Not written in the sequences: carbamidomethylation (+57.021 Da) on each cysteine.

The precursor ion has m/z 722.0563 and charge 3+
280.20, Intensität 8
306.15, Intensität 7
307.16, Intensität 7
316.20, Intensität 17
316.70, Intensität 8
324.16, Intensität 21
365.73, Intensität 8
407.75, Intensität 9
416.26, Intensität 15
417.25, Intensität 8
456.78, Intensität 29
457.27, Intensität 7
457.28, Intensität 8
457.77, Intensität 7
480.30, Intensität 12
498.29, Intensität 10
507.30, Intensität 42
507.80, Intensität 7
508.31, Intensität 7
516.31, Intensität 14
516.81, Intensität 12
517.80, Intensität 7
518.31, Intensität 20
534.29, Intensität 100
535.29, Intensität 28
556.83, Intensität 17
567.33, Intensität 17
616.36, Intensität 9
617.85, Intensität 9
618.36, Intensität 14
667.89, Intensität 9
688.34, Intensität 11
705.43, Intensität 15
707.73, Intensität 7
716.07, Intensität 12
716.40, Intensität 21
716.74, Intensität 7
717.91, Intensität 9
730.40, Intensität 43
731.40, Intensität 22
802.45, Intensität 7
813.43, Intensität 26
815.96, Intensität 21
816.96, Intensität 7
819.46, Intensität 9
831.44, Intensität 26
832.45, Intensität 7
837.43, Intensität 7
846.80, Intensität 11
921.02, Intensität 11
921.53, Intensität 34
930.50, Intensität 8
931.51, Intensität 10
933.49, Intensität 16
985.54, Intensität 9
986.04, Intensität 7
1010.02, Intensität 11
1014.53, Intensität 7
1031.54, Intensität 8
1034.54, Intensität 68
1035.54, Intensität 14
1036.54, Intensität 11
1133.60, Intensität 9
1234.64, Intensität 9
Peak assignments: 705.43 y(6), 819.46 y(7) +N, 933.49 y(8) +N, 1034.54 y(9) +T, 1133.60 y(10) +V, 567.33 y(10)++, 1234.64 y(11) +T, 617.85 y(11)++, 717.91 y(13)++ +TV, 815.96 y(15)++ +PV, 921.02 y(17)++ +PI, 985.54 y(18)++ +E, 324.16 b(3) +HGE, 534.29 b(5) +PI, 316.20 b(6)++ +P, 365.73 b(7)++ +V, 831.44 b(8) +T, 416.26 b(8)++, 930.50 b(9) +V, 1031.54 b(10) +T, 616.36 b(12)++ +VT, 1010.02 b(19)++, 457.28 y(4)-H2O, 802.45 y(7)-NH3, 306.15 b(3)-H2O, 813.43 b(8)-H2O, 507.30 b(10)-H2O++, 556.83 b(11)-H2O++, 516.31 b(10)++ or b(5)-H2O, 730.40 b(7) or b(14)++, 716.40 prec-H2O+++, 535.29 b(5) 13C, 832.45 b(8) 13C, 1035.54 y(9) 13C
Rank 1: HGEPIPVTVTVTNNTEKTVK
Certainty: very strong, 99%
Formula: C94H158N26O32
Calculated monoisotopic mass: 2163.1535 Da
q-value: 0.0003
Protein: S-arrestin (SAG, P10523)
Location: 220-239

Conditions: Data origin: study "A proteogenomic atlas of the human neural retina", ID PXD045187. The sample analysed here came from Homo sapiens. Sample conditions: material: neural retina; clinical group: healthy (no visual impairment). Proteins were digested with chymotrypsin. The measurements were made on timsTOF Pro 2. Fragment tolerance: 0.5 m/z.